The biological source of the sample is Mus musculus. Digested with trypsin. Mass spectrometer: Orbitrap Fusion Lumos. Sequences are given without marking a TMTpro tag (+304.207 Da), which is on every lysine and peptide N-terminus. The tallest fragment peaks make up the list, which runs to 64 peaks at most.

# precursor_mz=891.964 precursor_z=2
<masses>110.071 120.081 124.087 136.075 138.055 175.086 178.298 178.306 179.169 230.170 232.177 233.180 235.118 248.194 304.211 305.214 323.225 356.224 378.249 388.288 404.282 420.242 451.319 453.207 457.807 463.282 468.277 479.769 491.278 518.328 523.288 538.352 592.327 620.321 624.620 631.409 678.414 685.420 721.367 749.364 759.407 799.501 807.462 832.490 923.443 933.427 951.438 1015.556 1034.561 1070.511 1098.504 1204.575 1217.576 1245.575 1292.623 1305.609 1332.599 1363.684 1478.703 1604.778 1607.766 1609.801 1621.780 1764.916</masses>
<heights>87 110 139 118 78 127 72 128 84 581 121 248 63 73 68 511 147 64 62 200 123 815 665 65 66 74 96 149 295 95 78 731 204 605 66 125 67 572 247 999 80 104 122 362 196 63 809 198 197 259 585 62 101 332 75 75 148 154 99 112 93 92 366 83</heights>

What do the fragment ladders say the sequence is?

Neutral precursor mass: 1781.913 Da, from m/z 891.964 at charge 2+.

The y series is read from the C-terminus and starts from water plus a proton (19.018):
y1 451.319: +432.301 = K(+304.21)
y2 538.352: +87.033 = S
y3 685.420: +147.068 = F
y4 832.490: +147.070 = F
y 1034.561: +202.071 = a gap (could be A + M, or C + V, or D + S, in either order)
y 1363.684: +329.123 = a gap of unknown composition
From the final y ion to the full peptide (MH+): 419.24 = D with the terminal +304.21

b ladder, read from the N-terminal end, beginning with a proton (1.007):
b1 420.242: +419.235 = D with the terminal +304.21
b2 491.278: +71.036 = A
b3 620.321: +129.043 = E
b4 749.364: +129.043 = E
b 951.438: +202.074 = a gap (could be A + M, or C + V, or D + S, in either order)
b 1098.504: +147.066 = F
b 1245.575: +147.071 = F
b 1332.599: +87.024 = S
MH+ less water exceeds the last b ion by 432.31, corresponding to K(+304.21)

Sequence with mass gaps: DAEE<202.074>FFSK.

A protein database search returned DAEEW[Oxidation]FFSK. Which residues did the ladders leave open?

202.074 = W[Oxidation] (calculated 202.074)
Calculated mass 1781.912 Da; observed 1781.913 Da.

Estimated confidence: fairly high, 90%
Peak assignments:
451.319	y1
538.352	y2
685.420	y3
832.490	y4
1034.561	y5
1363.684	y8
420.242	b1
491.278	b2
620.321	b3
749.364	b4
951.438	b5
1098.504	b6
1245.575	b7
1332.599	b8
933.427	b5-H2O
463.282	a2
592.327	a3
721.367	a4
923.443	a5
1070.511	a6
1217.576	a7
120.081	imm(F)
305.214	whole tag